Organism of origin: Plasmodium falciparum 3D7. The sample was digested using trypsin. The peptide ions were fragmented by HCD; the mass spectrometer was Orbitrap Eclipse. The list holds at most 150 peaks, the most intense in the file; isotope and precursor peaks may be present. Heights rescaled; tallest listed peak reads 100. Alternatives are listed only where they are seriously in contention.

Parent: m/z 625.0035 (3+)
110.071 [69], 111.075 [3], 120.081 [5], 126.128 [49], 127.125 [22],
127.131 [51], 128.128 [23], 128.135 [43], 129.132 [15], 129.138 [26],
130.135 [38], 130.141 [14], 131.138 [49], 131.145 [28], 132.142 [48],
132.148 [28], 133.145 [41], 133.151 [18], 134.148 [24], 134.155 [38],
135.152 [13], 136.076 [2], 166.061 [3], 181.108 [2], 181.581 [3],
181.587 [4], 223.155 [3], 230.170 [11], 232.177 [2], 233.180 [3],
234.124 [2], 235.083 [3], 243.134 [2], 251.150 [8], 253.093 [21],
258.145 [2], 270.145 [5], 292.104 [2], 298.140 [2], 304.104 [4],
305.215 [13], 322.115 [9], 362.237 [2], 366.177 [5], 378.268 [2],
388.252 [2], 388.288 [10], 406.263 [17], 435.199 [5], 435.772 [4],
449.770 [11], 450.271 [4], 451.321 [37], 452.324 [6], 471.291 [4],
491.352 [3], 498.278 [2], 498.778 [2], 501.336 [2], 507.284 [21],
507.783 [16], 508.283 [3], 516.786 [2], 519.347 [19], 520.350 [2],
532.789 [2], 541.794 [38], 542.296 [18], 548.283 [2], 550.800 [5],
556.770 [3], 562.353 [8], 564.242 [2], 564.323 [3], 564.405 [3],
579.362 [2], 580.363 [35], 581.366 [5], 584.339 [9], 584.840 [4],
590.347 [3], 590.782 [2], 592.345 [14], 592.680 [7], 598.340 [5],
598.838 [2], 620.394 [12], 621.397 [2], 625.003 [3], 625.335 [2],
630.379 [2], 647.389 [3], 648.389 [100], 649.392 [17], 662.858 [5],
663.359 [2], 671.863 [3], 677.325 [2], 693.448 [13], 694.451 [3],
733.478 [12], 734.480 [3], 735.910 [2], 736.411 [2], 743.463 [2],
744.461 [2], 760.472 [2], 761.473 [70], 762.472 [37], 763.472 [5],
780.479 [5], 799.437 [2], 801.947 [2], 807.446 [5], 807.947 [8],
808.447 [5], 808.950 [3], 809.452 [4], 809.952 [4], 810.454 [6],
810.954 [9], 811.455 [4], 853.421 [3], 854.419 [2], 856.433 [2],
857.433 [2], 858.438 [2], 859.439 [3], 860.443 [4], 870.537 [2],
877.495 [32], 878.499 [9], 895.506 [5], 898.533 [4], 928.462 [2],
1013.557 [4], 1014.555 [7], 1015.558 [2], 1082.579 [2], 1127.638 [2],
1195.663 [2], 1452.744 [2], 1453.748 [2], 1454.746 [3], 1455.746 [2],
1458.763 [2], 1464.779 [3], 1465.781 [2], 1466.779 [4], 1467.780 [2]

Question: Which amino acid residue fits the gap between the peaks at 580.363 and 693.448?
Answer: The spacing comes out at 113.085. That corresponds to leucine or isoleucine (L/I), residue mass 113.084.

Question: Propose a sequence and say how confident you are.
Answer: (tmtpro)-TLELHDS(ph)IEK(tmtpro) (prob. 99%)

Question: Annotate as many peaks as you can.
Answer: 648.39 [b(3)]; 761.47 [b(4)]; 110.07 [imm H]; 127.13 [tag reporter]; 131.14 [tag reporter]; 126.13 [tag reporter]; 132.14 [tag reporter]; 128.14 [tag reporter]; 133.15 [tag reporter]; 130.14 [tag reporter]; 541.79 [b(7)-H3PO4 2+]; 134.16 [tag reporter]; 451.32 [y(1)]; 762.47 [b(4) M+1]; 580.36 [y(2)]; 877.50 [y(5)-H3PO4]; 132.15 [tag reporter]; 131.15 [tag reporter]; 129.14 [tag reporter]; 134.15 [tag reporter]; 128.13 [tag reporter]; 127.13 [tag reporter]; 507.28 [b(6) 2+]; 253.09 [int HD]; 519.35 [b(2)]; 133.15 [tag reporter]; 542.30 [b(7)-H3PO4 2+ M+1]; 649.39 [b(3) M+1]; 406.26 [b(1)]; 507.78 [b(6) 2+ M+1]; 129.13 [tag reporter]; 130.14 [tag reporter]; 592.35 [prec-H3PO4 3+]; 693.45 [y(3)]; 135.15 [tag reporter]; 305.22 [tag ion]; 620.39 [a(3)]; 733.48 [a(4)]; 449.77 [b(5) 2+]; 878.50 [y(5)-H3PO4 M+1]; 562.35 [y(2)-H2O]; 251.15 [int LH]; 1014.56 [y(6)-H3PO4]; 592.68 [prec-H3PO4 3+ M+1]; 452.32 [y(1) M+1]; 763.47 [b(4) M+2]; 366.18 [int LHD]; 662.86 [b(9)-H3PO4 2+]; 598.34 [b(8)-H3PO4 2+]; 581.37 [y(2) M+1]; 898.53 [b(5)]; 450.27 [b(5) 2+ M+1]; 1013.56 [b(6)]; 860.44 [y(4)]; 508.28 [b(6) 2+ M+2]; 556.77 [y(6) 2+]; 564.32 [y(7)-H3PO4 2+]; 491.35 [a(2)]; 223.16 [int LH-CO]; 694.45 [y(3) M+1]; 734.48 [a(4) M+1]; 111.08 [imm H M+1]; 625.00 [prec 3+]; 501.34 [b(2)-H2O]; 1127.64 [y(7)-H3PO4]; 1082.58 [b(7)-H3PO4]; 520.35 [b(2) M+1]; 870.54 [a(5)]; 621.40 [a(3) M+1]; 743.46 [b(4)-H2O]; 625.34 [prec 3+ M+1]; 744.46 [b(4)-H2O M+1]; 243.13 [int LE]; 1195.66 [b(8)-H3PO4]; 498.28 [b(6)-H2O 2+]; 590.78 [b(7) 2+]; 598.84 [b(8)-H3PO4 2+ M+1]; 378.27 [a(1)]; 1015.56 [y(6)-H3PO4 M+1]; 498.78 [b(6)-H2O 2+ M+1]; 663.36 [b(9)-H3PO4 2+ M+1]; 630.38 [b(3)-H2O]